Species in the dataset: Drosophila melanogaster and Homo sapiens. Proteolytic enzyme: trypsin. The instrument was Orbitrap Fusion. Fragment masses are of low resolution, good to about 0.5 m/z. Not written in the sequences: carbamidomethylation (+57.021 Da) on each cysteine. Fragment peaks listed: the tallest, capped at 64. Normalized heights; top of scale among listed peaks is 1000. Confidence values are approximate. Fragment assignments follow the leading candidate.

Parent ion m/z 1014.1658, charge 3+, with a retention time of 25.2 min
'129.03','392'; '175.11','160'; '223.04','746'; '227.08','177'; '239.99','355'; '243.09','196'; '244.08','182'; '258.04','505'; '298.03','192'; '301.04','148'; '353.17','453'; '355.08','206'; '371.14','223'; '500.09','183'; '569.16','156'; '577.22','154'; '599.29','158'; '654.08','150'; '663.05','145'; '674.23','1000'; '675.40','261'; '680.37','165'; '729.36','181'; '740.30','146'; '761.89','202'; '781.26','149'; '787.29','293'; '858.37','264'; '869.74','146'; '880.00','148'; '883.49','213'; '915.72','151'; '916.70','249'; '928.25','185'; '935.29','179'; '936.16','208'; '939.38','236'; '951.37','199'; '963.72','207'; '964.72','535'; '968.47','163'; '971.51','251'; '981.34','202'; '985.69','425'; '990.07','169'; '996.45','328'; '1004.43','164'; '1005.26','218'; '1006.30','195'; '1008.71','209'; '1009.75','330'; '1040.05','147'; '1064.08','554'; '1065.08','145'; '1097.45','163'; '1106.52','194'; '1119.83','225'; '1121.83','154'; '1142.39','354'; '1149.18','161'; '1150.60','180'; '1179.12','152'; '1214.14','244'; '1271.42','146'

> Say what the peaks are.
577.22: y5, 674.23: y6 +P, 858.37: y8 +AL, 1106.52: y10 +TF, 935.29: y18++, 963.72: y19++ +G, 1064.08: y21++ +TV, 1142.39: y23++ +GV, 761.89: y23+++, 1214.14: y25++ +GS, 258.04: b2 +EQ, 371.14: b3 +L, 500.09: b4 +E, 129.03: y1-H2O, 243.09: y2-NH3, 1004.43: y20-H2O++, 239.99: b2-H2O, 353.17: b3-H2O, 740.30: b7-H2O, 1097.45: b11-NH3, 654.08: b6-NH3 or y12++, 787.29: y7 or a8, 675.40: y6 isotope

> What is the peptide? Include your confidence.
  EQLENGSGVTVGGHGSQPEATFALPTDTLK (0.99)

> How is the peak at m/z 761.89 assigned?
That peak, m/z 761.89, is y23+++: the last 23 residues (GVTVGGHGSQPEATFALPTDTLK), charge 3+.

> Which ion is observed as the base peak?
You are looking at y6 at m/z 674.23, which corresponds to the last 6 residues (PTDTLK), charge 1+.